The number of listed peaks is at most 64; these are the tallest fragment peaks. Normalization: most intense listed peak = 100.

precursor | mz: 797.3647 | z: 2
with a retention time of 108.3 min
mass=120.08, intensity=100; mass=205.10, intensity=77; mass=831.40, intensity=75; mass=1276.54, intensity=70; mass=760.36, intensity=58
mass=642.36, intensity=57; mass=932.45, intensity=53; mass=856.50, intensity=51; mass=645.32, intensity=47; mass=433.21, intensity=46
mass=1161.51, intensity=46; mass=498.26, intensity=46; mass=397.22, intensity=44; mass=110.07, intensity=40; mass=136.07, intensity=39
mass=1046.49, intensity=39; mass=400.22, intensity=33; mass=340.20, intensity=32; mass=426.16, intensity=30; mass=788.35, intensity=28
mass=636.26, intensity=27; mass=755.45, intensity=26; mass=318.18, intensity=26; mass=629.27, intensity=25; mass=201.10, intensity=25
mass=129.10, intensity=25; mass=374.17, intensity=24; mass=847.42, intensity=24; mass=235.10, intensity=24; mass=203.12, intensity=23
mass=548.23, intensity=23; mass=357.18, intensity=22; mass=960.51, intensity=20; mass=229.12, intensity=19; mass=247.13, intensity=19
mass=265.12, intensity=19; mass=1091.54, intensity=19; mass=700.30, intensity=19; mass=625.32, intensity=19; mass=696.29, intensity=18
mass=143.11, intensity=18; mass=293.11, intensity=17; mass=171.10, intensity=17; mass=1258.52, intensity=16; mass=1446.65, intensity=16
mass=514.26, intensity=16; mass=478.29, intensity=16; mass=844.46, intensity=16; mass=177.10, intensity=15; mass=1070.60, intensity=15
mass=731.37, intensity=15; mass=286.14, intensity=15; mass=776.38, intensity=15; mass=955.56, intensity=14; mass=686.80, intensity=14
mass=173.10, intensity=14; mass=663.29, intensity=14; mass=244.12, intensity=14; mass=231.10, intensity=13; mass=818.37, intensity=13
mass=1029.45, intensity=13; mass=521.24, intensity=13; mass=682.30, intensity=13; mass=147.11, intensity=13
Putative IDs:
- FGLDDNTADFTGHAL (0.99)
Molecular formula: C70H100N18O25
Calculated monoisotopic mass: 1592.7107 Da
Error: +2.6 ppm
Species: Heligmosomoides polygyrus
Observed mass: 1592.715 Da
Cleavage: one end was not made by the enzyme
Stretches of unproven order: D9-F10, A14-L15
Assigned peaks: 120.08 -> imm. F | 205.10 -> b2 | 831.40 -> y8 | 1276.54 -> y12 | 760.36 -> y7 | 932.45 -> y9 | 433.21 -> b4 | 1161.51 -> y11 | 498.26 -> y5 | 397.22 -> y4 | 110.07 -> imm. H | 1046.49 -> y10 | 340.20 -> y3 | 788.35 -> precursor-H2O^2+ | 318.18 -> b3 | 548.23 -> b5 | 229.12 -> LD internal | 696.29 -> b13^2+ | 1258.52 -> y12-H2O | 1446.65 -> y14 | 286.14 -> GLD internal | 686.80 -> y13-NH3^2+

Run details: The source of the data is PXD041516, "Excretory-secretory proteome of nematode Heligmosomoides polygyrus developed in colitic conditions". Material from Heligmosomoides polygyrus bakeri was analysed. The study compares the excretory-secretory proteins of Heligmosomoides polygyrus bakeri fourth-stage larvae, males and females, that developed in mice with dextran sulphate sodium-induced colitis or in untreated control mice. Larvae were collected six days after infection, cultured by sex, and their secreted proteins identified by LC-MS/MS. Experimental condition: material: excretory-secretory products; time: L4 stage (6 days post infection). The protein sample was treated with trypsin for digestion. Data acquired on LTQ Orbitrap Elite.